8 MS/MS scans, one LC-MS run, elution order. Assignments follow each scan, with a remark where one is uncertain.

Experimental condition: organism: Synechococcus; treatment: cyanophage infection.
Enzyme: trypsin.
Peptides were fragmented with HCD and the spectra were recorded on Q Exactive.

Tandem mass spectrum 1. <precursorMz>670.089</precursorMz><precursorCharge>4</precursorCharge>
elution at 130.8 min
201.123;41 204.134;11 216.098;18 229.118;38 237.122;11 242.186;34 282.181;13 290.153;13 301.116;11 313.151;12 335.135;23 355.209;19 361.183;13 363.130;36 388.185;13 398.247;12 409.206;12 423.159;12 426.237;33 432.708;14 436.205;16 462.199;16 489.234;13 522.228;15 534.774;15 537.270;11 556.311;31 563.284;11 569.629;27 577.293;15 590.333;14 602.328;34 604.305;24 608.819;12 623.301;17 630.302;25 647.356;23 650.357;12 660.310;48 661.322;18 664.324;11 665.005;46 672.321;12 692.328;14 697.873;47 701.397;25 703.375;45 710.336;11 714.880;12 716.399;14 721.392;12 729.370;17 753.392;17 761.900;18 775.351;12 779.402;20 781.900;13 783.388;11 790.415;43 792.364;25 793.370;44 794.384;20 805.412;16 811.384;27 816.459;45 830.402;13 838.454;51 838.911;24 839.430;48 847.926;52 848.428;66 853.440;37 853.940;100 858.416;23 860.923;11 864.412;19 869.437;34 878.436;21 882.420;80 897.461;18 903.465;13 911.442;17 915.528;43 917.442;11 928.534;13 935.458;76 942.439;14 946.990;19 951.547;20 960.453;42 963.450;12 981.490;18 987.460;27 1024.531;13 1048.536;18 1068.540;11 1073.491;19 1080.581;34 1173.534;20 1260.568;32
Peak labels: 361.183 (y3) | 602.328 (y5) | 701.397 (y6) | 838.454 (y7) | 951.547 (y8) | 1080.581 (y9) | 590.333 (y10++) | 647.356 (y11++) | 697.873 (y12++) | 761.900 (y13++) | 790.415 (y14++) | 847.926 (y15++) | 897.461 (y16++) | 623.301 (b5) | 710.336 (b6) | 811.384 (b7) | 882.420 (b8) | 981.490 (b9) | 753.392 (y13-NH3++) | 781.900 (y14-NH3++) | 692.328 (b6-H2O) | 793.370 (b7-H2O) | 864.412 (b8-H2O) | 432.708 (b8-H2O++) | 783.388 (a7) | 301.116 (int DGQ) | 848.428 (y15++ 13C)
Interpretation: KTETYSTAVDGQTNVEIHVLQGER at M+2
Reliability: 99%
Calculated monoisotopic mass: 2674.3198 Da

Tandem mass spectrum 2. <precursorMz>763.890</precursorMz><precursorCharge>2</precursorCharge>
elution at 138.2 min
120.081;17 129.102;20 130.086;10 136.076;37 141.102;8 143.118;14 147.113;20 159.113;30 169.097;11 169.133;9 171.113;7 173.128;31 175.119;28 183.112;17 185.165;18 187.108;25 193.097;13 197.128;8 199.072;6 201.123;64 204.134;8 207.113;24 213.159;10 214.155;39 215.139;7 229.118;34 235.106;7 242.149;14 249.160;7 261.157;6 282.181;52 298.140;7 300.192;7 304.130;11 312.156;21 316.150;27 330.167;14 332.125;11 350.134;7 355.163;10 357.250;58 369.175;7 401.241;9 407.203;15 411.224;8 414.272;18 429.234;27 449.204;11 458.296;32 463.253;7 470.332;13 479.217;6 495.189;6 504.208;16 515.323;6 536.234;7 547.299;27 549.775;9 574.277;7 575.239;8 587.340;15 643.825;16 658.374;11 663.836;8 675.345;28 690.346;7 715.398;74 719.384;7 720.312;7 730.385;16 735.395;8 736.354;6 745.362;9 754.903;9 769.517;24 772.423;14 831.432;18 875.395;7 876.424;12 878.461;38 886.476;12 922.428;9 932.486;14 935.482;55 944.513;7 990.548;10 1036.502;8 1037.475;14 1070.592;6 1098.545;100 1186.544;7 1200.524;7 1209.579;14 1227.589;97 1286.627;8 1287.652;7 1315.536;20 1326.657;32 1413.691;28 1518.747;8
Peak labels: no assignments
Interpretation: unknown

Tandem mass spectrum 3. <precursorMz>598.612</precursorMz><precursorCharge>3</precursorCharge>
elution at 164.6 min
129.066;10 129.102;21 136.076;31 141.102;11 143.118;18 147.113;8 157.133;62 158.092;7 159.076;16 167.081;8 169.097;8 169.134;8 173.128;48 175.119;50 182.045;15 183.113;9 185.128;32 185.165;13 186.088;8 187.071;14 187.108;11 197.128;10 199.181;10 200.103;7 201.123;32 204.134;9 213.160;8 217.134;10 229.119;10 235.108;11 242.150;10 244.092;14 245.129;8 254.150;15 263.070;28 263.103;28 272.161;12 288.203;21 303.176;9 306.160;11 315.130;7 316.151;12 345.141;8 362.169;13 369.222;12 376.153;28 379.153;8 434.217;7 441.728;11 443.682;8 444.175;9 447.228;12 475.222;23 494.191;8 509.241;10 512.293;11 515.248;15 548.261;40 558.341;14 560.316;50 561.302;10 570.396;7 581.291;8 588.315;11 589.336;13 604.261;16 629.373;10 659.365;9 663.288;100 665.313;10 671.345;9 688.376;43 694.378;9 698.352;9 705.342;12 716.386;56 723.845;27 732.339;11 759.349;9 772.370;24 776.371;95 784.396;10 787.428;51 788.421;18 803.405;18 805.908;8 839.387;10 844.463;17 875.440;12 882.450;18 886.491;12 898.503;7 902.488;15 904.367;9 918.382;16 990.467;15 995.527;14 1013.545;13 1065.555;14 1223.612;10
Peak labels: 175.119 (y1) | 306.160 (y2) | 434.217 (y3) | 548.261 (y4) | 663.288 (y5) | 776.371 (y6) | 875.440 (y7) | 990.467 (y8) | 263.070 (b2) | 376.153 (b3) | 475.222 (b4) | 604.261 (b5) | 918.382 (b9) | 158.092 (y1-NH3) | 759.349 (y6-NH3) | 447.228 (a4) | 200.103 (int AGA) | 244.092 (int GAD) | 315.130 (int AGAD)
Interpretation: DM[Oxidation]LVEAGADVLDNQMR at M+1
Reliability: 99%
Calculated monoisotopic mass: 1791.8131 Da

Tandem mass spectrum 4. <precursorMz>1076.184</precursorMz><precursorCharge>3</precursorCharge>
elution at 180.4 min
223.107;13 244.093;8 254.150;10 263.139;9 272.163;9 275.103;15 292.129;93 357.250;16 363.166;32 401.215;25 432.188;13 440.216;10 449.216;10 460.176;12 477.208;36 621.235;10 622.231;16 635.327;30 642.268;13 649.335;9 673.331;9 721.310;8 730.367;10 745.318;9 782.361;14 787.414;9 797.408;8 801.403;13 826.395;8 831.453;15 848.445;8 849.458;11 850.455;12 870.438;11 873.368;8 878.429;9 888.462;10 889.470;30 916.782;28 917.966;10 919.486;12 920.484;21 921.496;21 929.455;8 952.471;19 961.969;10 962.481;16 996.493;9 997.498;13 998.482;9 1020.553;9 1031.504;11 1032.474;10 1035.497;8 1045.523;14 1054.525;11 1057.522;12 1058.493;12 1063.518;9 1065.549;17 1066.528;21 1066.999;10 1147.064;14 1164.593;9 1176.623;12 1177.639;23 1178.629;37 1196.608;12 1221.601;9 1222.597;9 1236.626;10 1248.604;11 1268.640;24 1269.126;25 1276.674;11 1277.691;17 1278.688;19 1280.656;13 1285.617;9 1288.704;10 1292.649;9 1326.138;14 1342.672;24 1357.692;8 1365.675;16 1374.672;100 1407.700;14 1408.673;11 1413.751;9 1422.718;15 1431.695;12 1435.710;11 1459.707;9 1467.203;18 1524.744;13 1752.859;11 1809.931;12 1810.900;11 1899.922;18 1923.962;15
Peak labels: 401.215 (y3) | 635.327 (y5) | 782.361 (y6) | 952.471 (y8) | 1065.549 (y9) | 1422.718 (y13) | 826.395 (y15++) | 1752.859 (y16) | 961.969 (y18++) | 997.498 (y19++) | 1147.064 (y22++) | 1196.608 (y23++) | 1268.640 (y25++) | 1326.138 (y26++) | 1374.672 (y27++) | 1431.695 (y28++) | 1467.203 (y29++) | 292.129 (b2) | 363.166 (b3) | 477.208 (b4) | 831.453 (y7-CH4SO) | 878.429 (y7-NH3) | 1045.523 (y20-NH3++) | 1236.626 (y25-CH4SO++) | 1342.672 (y27-CH4SO++) | 1365.675 (y27-H2O++) | 275.103 (b2-NH3) | 460.176 (b4-NH3) | 449.216 (a4) | 254.150 (int GIT-H2O) | 272.163 (int GIT)
Interpretation: YQANPN[Deamidated]GSVADIAGITNDSGNVLGLM[Oxidation]PHPER at M+2
Reliability: 90%
Calculated monoisotopic mass: 3223.5204 Da

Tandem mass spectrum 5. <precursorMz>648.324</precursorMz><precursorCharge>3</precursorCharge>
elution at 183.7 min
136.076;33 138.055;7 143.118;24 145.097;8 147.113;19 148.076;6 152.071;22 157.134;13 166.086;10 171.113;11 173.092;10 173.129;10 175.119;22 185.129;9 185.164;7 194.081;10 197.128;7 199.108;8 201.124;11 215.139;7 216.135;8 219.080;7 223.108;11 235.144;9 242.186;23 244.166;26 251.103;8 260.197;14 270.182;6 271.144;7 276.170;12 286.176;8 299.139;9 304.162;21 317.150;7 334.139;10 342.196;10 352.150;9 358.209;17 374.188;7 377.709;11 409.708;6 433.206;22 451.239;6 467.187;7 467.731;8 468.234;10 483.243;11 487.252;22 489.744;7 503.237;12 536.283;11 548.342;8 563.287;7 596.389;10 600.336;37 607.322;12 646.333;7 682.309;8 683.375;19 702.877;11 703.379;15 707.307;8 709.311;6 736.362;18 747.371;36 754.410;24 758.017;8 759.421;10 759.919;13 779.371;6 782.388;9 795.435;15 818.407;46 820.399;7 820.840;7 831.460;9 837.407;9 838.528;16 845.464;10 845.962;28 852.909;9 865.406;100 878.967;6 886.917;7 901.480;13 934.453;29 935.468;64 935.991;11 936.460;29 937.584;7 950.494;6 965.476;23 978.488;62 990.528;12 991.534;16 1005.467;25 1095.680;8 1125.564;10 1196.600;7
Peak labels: 147.113 (y1) | 244.166 (y2) | 358.209 (y3) | 487.252 (y4) | 600.336 (y5) | 747.371 (y6) | 374.188 (y6++) | 818.407 (y7) | 409.708 (y7++) | 965.476 (y8) | 483.243 (y8++) | 270.182 (b2) | 536.283 (b4) | 607.322 (b5) | 304.162 (b5++) | 736.362 (b6) | 865.406 (b7) | 433.206 (b7++) | 978.488 (b8) | 489.744 (b8++) | 1125.564 (b9) | 563.287 (b9++) | 1196.600 (b10) | 683.375 (y6-CH4SO) | 754.410 (y7-CH4SO) | 377.709 (y7-CH4SO++) | 901.480 (y8-CH4SO) | 242.186 (a2) | 837.407 (a7) | 950.494 (a8) | 467.187 (int EHAE)
Interpretation: [Carbamidomethyl]-VLEHAEEIFAM[Oxidation]IENPK
Reliability: 30%
Not ruled out: VLEH[Carbamidomethyl]AEEIFAM[Oxidation]IENPK (15%)

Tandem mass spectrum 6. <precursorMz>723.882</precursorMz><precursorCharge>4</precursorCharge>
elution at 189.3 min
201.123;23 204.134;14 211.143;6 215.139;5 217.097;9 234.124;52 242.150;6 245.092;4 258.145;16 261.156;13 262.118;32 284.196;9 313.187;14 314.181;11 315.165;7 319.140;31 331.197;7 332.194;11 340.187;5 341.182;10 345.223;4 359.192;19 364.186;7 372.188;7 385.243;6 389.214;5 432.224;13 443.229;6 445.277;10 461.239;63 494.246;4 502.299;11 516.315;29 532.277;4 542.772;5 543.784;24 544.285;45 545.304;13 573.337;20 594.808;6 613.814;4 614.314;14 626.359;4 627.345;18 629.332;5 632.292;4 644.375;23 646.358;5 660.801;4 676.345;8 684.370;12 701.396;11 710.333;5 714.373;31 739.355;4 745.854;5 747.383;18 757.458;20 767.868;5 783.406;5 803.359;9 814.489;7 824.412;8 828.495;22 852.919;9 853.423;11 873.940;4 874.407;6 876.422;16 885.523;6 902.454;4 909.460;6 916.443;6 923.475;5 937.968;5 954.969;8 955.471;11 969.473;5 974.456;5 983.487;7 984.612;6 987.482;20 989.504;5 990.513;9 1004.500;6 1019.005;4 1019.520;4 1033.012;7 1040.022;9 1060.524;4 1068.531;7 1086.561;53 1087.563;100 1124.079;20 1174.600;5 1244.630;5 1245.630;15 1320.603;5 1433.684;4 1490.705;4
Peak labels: 204.134 (y2) | 332.194 (y3) | 445.277 (y4) | 516.315 (y5) | 644.375 (y6) | 757.458 (y7) | 828.495 (y8) | 1019.005 (y18++) | 1124.079 (y20++) | 1174.600 (y21++) | 783.406 (y21+++) | 262.118 (b2) | 319.140 (b3) | 432.224 (b4) | 545.304 (b5) | 646.358 (b6) | 954.969 (b16++) | 983.487 (b17++) | 1033.012 (b18++) | 1068.531 (b19++) | 315.165 (y3-NH3) | 627.345 (y6-NH3) | 314.181 (y6-NH3++) | 245.092 (b2-NH3) | 629.332 (b6-NH3) | 234.124 (a2) | 284.196 (int GLL) | 313.187 (int ALQ) | 340.187 (int PIE) | 385.243 (int GLLT) | 955.471 (b16++ 13C)
Interpretation: NFGLLTPIEQH[Carbamidomethyl]HAETYGVALQALQGK
Reliability: 30%
Not ruled out: NFGLLTPIEQHH[Carbamidomethyl]AETYGVALQALQGK (30%); NFGLLTPIE[Carbamidomethyl]QHHAETYGVALQALQGK (10%); NFGLLTPIEQHHAE[Carbamidomethyl]TYGVALQALQGK (10%)

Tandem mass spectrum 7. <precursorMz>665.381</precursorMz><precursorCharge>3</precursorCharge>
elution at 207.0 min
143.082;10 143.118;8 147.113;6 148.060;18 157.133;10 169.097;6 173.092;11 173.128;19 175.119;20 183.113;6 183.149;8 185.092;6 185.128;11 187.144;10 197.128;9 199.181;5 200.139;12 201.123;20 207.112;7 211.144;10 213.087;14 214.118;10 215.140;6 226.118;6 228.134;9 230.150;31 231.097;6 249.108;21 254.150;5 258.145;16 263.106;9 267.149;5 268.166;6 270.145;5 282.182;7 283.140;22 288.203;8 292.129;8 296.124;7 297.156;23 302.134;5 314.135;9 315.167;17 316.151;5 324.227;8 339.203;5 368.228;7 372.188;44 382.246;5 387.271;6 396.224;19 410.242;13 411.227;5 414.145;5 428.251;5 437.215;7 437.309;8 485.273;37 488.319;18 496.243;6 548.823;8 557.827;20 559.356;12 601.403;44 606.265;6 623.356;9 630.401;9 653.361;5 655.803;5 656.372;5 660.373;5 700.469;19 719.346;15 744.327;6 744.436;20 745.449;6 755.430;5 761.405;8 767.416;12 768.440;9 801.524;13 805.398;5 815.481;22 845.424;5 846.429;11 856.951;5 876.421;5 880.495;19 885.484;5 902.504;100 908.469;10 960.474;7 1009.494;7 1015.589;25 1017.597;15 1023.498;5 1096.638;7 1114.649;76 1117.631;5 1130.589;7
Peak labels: 175.119 (y1) | 288.203 (y2) | 387.271 (y3) | 488.319 (y4) | 601.403 (y5) | 700.469 (y6) | 801.524 (y7) | 1017.597 (y9) | 1114.649 (y10) | 557.827 (y10++) | 755.430 (y14++) | 258.145 (b2) | 372.188 (b3) | 485.273 (b4) | 653.361 (b6) | 880.495 (b8) | 1096.638 (y10-H2O) | 548.823 (y10-H2O++) | 230.150 (a2) | 282.182 (int LPA) | 283.140 (int PAN) | 296.124 (int PDT-H2O) | 314.135 (int PDT) | 396.224 (int NLPA)
Interpretation: [Carbamidomethyl]-SINLPANLPDTTVITVLR
Reliability: 55%

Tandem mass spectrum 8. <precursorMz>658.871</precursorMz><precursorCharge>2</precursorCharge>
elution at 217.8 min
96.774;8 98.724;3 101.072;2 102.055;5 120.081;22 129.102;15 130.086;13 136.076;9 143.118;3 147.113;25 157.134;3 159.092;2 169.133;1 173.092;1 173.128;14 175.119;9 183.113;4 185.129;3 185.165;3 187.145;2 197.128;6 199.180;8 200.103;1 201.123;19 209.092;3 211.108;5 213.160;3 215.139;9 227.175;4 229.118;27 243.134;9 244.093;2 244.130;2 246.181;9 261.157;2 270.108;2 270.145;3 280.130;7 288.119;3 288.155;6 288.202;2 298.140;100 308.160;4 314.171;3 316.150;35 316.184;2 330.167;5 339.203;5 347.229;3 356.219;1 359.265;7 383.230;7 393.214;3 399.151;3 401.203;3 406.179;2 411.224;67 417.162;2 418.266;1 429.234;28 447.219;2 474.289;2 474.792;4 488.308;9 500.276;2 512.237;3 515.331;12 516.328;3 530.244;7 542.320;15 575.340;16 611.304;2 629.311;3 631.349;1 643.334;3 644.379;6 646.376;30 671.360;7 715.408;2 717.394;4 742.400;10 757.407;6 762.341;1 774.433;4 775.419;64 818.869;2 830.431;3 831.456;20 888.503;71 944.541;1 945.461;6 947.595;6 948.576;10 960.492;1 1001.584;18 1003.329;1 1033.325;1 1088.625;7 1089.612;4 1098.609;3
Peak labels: 147.113 (y1) | 246.181 (y2) | 359.265 (y3) | 488.308 (y4) | 575.340 (y5) | 646.376 (y6) | 775.419 (y7) | 888.503 (y8) | 1001.584 (y9) | 1088.625 (y10) | 229.118 (b2) | 316.150 (b3) | 429.234 (b4) | 542.320 (b5) | 671.360 (b6) | 742.400 (b7) | 129.102 (y1-H2O) | 130.086 (y1-NH3) | 757.407 (y7-H2O) | 211.108 (b2-H2O) | 298.140 (b3-H2O) | 411.224 (b4-H2O) | 201.123 (a2) | 288.155 (a3) | 185.165 (int LV-CO) | 199.180 (int LL-CO) | 213.160 (int LV) | 215.139 (int LE-CO) | 227.175 (int LL) | 243.134 (int LE) | 270.108 (int EAS-H2O) | 288.119 (int EAS) | 314.171 (int LEA) | 330.167 (int SEL) | 356.219 (int LLE) | 401.203 (int LEAS) | 417.162 (int EASE) | 102.055 (imm E)
Interpretation: [Formyl]-SLSLLEASELVK
Reliability: 75%
Not ruled out: S[Formyl]LSLLEASELVK (10%)